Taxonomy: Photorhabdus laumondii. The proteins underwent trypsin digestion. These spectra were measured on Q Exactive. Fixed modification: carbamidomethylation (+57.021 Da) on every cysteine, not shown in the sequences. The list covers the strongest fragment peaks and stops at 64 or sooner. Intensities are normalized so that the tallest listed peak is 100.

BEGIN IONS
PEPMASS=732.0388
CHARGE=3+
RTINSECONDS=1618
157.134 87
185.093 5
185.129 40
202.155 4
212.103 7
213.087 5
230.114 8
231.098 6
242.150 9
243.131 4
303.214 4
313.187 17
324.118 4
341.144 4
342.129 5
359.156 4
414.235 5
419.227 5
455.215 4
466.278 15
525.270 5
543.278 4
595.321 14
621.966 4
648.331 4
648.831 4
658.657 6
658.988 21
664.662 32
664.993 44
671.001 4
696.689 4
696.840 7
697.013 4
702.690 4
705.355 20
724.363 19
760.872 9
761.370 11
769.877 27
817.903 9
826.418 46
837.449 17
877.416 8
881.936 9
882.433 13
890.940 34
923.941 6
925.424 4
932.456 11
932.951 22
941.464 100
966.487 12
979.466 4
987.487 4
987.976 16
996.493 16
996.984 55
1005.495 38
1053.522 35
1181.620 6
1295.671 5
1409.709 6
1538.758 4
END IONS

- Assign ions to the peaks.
  303.21 (y2 +RK); 466.28 (y3 +Y); 595.32 (y4 +E); 724.36 (y5 +E); 837.45 (y6 +L); 419.23 (y6++); 966.49 (y7 +E); 1053.52 (y8 +S); 1181.62 (y9 +K); 1295.67 (y10 +N); 648.33 (y10++); 1409.71 (y11 +N); 705.36 (y11++); 1538.76 (y12 +E); 769.88 (y12++); 826.42 (y13++ +L); 890.94 (y14++ +E); 941.46 (y15++ +T); 1005.50 (y16++ +Q); 185.13 (b2 +AL); 313.19 (b3 +Q); 414.24 (b4 +T); 543.28 (b5 +E); 696.84 (y11-NH3++); 760.87 (y12-H2O++); 761.37 (y12-NH3++); 817.90 (y13-NH3++); 881.94 (y14-H2O++); 932.46 (y15-H2O++); 932.95 (y15-NH3++); 996.98 (y16-NH3++); 525.27 (b5-H2O); 157.13 (a2); 212.10 (int QT-H2O); 213.09 (int TE-H2O); 230.11 (int QT); 231.10 (int TE); 242.15 (int LQ); 243.13 (int EL); 341.14 (int QTE-H2O); 359.16 (int QTE); 648.83 (y10++ iso1); 882.43 (y14-H2O++ iso1)

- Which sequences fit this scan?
  ALQTELENNKSELEEYRK
Confidence: 99%

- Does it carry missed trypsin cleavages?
  Total missed: 2 (after K10 and R17).

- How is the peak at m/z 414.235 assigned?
  m/z 414.235 corresponds to b4, i.e. the first 4 residues (ALQT), charge 1+.

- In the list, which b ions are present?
  b2, b3, b4 and b5.

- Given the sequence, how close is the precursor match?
  The calculated m/z comes out at 732.0377, for an error of +1.5 ppm.